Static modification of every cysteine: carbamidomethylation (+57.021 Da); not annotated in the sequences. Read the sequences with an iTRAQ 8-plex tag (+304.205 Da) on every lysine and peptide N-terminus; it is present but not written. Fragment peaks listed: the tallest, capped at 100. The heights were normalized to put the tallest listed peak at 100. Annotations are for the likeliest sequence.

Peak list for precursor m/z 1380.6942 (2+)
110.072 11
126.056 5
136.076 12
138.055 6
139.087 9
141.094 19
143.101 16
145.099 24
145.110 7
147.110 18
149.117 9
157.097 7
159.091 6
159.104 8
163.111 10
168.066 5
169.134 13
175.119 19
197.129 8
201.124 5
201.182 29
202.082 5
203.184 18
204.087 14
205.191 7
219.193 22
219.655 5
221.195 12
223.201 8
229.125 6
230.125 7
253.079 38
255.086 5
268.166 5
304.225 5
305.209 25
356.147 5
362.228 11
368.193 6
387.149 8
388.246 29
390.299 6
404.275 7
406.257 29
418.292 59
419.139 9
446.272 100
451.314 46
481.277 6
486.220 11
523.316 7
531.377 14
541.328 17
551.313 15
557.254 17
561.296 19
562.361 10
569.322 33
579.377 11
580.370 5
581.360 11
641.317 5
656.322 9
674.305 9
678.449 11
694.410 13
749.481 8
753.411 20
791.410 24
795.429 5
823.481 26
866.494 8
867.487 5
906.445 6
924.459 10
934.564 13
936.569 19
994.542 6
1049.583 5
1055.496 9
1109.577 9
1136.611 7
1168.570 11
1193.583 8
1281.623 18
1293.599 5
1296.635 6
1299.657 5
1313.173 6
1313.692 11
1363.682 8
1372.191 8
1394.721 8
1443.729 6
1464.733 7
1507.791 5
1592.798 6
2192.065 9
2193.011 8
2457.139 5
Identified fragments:
- 175.119: y1
- 446.272: y4
- 561.296: y5
- 791.410: y7
- 906.445: y8
- 1193.583: y11
- 1363.682: y13
- 1464.733: y14
- 1592.798: y15
- 2192.065: y20
- 406.257: b1
- 569.322: b2
- 795.429: b4
- 924.459: b5
- 1055.496: b6
- 1168.570: b7
- 1296.635: b8
- 229.125: y2-NH3
- 551.313: b2-H2O
- 541.328: a2
- 1372.191: precursor-NH3²⁺
- 356.147: int. PEE
- 136.076: imm Y
ID: TYPEEMIQTGISSIDVMN[Deamidated]SIAR
Posterior probability: 99%
Chemical formula: C111[13C]7H194N29[15N]O41S2
Theoretical neutral mass: 2759.3664 Da
Precursor mass error: +2.7 ppm
Explained intensity: 29%
Protein match: Vacuolar ATP synthase subunit B K form (C7M84_017243, A0A423SKV8)
Location: 142-163
Protein's organism: Penaeus vannamei
Precursor neutral mass: 2759.374 Da
Residues whose order the peaks leave open: P3-E4, G10-I11, S12-I14, V16-M17, S19-A21

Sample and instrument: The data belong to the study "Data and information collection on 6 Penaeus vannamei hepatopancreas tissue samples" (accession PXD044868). The analysed material came from Penaeus vannamei. Experimental condition: material: hepatopancreas; treatment: white spot syndrome virus infection; time: 12 h post infection. Protease for the digest: trypsin. Spectra from Q Exactive HF.